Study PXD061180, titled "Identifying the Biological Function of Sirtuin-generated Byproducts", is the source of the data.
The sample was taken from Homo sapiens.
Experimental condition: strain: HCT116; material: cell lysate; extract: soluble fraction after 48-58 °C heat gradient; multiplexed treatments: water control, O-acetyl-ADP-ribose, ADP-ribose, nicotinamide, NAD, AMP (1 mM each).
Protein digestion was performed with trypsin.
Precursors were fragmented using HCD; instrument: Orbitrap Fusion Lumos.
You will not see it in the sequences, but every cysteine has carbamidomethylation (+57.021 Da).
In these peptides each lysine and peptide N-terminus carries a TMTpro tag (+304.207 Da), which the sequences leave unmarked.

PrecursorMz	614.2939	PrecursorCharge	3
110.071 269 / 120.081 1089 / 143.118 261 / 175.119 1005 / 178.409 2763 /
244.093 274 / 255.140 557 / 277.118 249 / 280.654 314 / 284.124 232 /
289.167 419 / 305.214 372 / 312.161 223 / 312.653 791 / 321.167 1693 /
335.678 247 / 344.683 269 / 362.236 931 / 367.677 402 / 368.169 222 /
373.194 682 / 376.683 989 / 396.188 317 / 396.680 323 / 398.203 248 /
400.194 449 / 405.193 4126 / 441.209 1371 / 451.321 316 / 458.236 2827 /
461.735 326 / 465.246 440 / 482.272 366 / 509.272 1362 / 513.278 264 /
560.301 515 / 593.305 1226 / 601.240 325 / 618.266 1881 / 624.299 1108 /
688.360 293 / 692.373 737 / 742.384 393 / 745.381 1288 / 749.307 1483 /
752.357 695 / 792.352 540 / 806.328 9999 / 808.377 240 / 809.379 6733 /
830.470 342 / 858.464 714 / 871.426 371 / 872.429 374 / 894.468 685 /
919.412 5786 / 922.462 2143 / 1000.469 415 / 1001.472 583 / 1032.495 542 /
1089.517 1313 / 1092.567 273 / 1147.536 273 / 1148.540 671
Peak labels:
  806.33 y7
  809.38 b5
  919.41 y8
  458.24 y4
  922.46 b6
  618.27 y5
  749.31 y6
  441.21 y4-NH3
  509.27 b2
  1089.52 y10
  745.38 b5-CH4SO
  624.30 b3
  175.12 y1
  362.24 b1
  858.46 b6-CH4SO
  752.36 b4
  894.47 a6
  1032.50 y9
  792.35 b5-NH3
  560.30 b3-CH4SO
  305.21 whole tag
  601.24 y5-NH3
  688.36 b4-CH4SO
  244.09 internal DQ
  1092.57 b8
  284.12 internal PGE
Peptide call: GM(+15.99)DQGLLGMCPGER
Posterior probability: 0.99
Next best: none close
Modifications: oxidation on M2
Elemental formula: C68[13C]7H126N20[15N]2O25S3
Calculated monoisotopic mass: 1839.8602 Da
Bond coverage: 11 of 13
Source protein: Peptidyl-prolyl cis-trans isomerase FKBP10 (FKBP10, Q96AY3)
Residues: 213-226